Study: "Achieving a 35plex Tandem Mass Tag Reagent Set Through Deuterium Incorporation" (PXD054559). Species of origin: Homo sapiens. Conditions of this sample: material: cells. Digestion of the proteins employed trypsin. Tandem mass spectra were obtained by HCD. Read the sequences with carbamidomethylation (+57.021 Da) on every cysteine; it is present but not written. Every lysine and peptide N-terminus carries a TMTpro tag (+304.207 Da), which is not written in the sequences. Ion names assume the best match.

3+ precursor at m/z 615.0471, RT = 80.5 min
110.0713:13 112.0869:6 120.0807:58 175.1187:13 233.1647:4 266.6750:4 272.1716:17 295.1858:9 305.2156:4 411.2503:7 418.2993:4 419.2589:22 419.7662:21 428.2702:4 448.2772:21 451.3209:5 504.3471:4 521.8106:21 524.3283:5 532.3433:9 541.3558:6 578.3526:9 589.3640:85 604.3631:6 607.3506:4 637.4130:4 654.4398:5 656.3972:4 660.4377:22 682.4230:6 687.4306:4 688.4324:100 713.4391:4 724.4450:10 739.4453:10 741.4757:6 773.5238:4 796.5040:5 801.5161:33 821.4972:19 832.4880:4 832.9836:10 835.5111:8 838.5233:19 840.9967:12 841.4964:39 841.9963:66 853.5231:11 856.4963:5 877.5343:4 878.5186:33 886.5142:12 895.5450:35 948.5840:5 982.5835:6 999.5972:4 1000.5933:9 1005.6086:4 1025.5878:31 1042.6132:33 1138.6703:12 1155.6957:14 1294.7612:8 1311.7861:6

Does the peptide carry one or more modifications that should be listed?
Negative.

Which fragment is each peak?
175.12 y1, 272.17 y2, 428.27 y3, 541.36 y4, 654.44 y5, 741.48 y6, 838.52 y7, 419.77 y7^2, 895.55 y8, 448.28 y8^2, 1042.61 y9, 521.81 y9^2, 1155.70 y10, 578.35 y10^2, 1311.79 y12, 656.40 y12^2, 419.26 b1, 532.34 b2, 589.36 b3, 688.43 b4, 801.52 b5, 948.58 b6, 1005.61 b7, 411.25 y3-NH3, 524.33 y4-NH3, 637.41 y5-NH3, 724.45 y6-NH3, 821.50 y7-NH3, 877.53 y8-H2O, 878.52 y8-NH3, 1025.59 y9-NH3, 1138.67 y10-NH3, 1294.76 y12-NH3, 504.35 a2, 660.44 a4, 773.52 a5, 112.09 imm R-NH3, 120.08 imm F, 305.22 tag ion

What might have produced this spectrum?
NLGVIFGPSLIRPR (prob. 0.99)

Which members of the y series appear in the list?
y1, y2, y3, y4, y5, y6, y7, y8, y9, y10 and y12.

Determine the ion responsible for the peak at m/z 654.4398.
The signal at m/z 654.4398 is annotated y5: the last 5 residues (LIRPR), charge 1+.